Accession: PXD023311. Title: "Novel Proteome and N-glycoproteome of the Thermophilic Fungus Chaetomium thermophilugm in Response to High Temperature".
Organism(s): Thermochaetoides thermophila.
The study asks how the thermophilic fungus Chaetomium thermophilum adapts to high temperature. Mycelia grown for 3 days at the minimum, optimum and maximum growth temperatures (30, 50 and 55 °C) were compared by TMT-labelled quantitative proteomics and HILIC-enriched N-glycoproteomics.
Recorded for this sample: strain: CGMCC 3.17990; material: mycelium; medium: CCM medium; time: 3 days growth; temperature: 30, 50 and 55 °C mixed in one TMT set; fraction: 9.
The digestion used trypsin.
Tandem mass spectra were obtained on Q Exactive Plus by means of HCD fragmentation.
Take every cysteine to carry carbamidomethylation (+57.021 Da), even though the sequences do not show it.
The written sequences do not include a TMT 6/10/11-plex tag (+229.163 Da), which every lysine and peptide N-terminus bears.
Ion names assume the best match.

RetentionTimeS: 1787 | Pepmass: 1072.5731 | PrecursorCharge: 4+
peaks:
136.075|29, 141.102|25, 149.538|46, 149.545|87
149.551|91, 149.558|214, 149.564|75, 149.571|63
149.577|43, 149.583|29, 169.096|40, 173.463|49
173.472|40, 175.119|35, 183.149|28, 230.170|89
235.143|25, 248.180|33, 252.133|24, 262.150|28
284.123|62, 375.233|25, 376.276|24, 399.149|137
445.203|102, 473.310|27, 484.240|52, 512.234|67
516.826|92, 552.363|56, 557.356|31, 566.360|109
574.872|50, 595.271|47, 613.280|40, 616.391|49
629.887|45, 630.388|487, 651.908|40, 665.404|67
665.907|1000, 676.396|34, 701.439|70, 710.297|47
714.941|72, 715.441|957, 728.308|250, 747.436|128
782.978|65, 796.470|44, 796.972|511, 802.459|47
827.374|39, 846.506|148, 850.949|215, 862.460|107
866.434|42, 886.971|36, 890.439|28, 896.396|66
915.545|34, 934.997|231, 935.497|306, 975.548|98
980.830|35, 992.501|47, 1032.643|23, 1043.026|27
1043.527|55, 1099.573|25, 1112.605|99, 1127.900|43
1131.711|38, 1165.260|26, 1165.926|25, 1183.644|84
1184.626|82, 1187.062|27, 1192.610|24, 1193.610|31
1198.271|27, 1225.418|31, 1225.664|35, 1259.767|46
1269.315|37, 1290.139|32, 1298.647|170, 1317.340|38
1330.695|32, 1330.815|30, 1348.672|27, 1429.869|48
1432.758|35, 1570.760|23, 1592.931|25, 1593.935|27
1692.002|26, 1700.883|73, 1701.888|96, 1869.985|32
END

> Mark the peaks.
- Imm-Y, 136.075
- internal PA-CO, 141.102
- internal PA, 169.096
- y1, 175.119
- tag ion, 230.170
- y2, 262.150
- internal PAD, 284.123
- y3, 375.233
- internal PADD, 399.149
- b5++, 473.310
- internal PADDL, 512.234
- b6++, 516.826
- b7-H2O++, 557.356
- b7++, 566.360
- internal PADDLT, 613.280
- b8++, 630.388
- b9++, 665.907
- y6, 676.396
- b10++, 715.441
- y7, 747.436
- b11++, 796.972
- b12++, 846.506
- y16++, 850.949
- y8, 862.460
- y18++, 934.997
- y18++ 13C, 935.497
- y9, 975.548
- y19++, 992.501
- b6, 1032.643
- y20++, 1043.026
- y20++ 13C, 1043.527
- y21++, 1099.573
- y10, 1112.605
- b7, 1131.711
- y11, 1183.644
- b8, 1259.767
- y25-NH3++, 1290.139
- y25++, 1298.647
- y12, 1330.695
- b9, 1330.815
- b10, 1429.869
- b11, 1592.931
- b11 13C, 1593.935
- b12, 1692.002
- y16, 1700.883
- y16 13C, 1701.888

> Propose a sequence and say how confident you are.
KGSITSVQAVYVPADDLTDPAPATTFAHLDATTVLSR, confident, 99%

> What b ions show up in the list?
b5, b6, b7, b8, b9, b10, b11 and b12.